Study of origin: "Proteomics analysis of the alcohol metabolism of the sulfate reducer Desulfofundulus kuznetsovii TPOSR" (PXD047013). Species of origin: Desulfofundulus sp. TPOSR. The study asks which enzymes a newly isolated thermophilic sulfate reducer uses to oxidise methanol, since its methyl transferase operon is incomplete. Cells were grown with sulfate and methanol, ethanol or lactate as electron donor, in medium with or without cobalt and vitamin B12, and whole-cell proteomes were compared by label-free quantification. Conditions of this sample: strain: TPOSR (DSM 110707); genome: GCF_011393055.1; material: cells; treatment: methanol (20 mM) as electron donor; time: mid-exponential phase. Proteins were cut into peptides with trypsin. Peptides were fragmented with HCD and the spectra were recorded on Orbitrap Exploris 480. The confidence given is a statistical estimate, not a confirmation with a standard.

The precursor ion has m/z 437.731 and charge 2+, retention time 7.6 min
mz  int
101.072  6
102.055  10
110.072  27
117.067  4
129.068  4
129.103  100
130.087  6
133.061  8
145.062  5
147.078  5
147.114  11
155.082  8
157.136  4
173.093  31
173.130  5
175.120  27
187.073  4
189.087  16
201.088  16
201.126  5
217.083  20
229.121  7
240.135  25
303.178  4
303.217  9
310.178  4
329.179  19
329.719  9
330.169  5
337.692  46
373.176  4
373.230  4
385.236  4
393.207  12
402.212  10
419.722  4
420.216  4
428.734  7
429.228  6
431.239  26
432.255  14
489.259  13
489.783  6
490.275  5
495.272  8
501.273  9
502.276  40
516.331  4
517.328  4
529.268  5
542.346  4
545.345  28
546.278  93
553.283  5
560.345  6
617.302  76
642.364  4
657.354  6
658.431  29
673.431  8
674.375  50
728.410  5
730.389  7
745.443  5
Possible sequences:
1) AEKGWQR: almost certain
PTMs: none; Theoretical neutral mass: 873.4457 Da; Intensity explained: 34%; Cleavages seen: 6 of 6; Precursor neutral mass: 873.447 Da; Termini: one end was not made by the enzyme
Explained peaks:
- 175.120: y1
- 303.178: y2
- 489.259: y3
- 546.278: y4
- 674.375: y5
- 337.692: y5(2+)
- 402.212: y6(2+)
- 201.088: b2
- 657.354: y5-NH3
- 393.207: y6-H2O(2+)
- 173.093: a2
- 101.072: imm(Q)
- 102.055: imm(E)